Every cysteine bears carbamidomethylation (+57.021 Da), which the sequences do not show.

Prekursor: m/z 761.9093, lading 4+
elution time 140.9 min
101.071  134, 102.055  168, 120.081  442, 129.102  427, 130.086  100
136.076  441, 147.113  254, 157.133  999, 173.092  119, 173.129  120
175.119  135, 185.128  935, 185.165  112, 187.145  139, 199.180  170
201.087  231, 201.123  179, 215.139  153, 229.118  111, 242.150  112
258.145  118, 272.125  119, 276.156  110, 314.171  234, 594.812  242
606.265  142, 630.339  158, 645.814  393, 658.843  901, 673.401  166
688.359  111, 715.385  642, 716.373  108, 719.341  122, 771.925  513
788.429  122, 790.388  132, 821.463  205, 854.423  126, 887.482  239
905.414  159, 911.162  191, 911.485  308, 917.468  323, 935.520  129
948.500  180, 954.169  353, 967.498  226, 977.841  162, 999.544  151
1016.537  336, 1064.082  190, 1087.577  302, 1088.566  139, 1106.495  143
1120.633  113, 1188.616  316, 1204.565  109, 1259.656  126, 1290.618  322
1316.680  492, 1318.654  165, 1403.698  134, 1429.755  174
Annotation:
ion	m/z
y(1)	147.11
y(2)	276.16
y(5)	673.40
y(6)	788.43
y(7)	917.47
y(8)	1016.54
y(9)	1087.58
y(10)	1188.62
y(10)(2+)	594.81
y(11)	1259.66
y(11)(2+)	630.34
y(12)	1316.68
y(12)(2+)	658.84
y(13)	1429.76
y(13)(2+)	715.39
y(14)(2+)	771.93
y(15)(2+)	821.46
y(17)(2+)	935.52
y(19)(2+)	1064.08
y(20)(2+)	1120.63
y(23)(3+)	887.48
y(24)(3+)	911.16
y(25)(3+)	954.17
y(26)(3+)	977.84
b(2)	185.13
b(3)	314.17
b(11)	1290.62
b(11)(2+)	645.81
b(12)	1403.70
y(1)-H2O	129.10
y(1)-NH3	130.09
y(2)-H2O	258.15
a(2)	157.13
internal AT	173.09
internal AE	201.09
internal DL-CO	201.12
internal DL	229.12
internal QI	242.15
internal AEA	272.13
Q immonium	101.07
E immonium	102.06
Y immonium	136.08
Peptide: LAEAYEQIEKDLVLLGATAVEDRLQEK
P(correct): 99%
Theoretical neutral mass: 3043.6077 Da | Mass error: +0.1 ppm | Cleavages seen: 21 of 26 | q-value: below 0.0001 | Order not shown by the fragments: Y5-Q7, E9-K10, R23-Q25

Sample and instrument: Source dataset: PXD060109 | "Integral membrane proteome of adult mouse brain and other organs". The sample material stems from Mus musculus. Conditions of this sample: genotype: wild type; material: lung; extract: integral membrane fraction (carbonate-extracted); time: adult. Enzymatic digestion was performed using trypsin.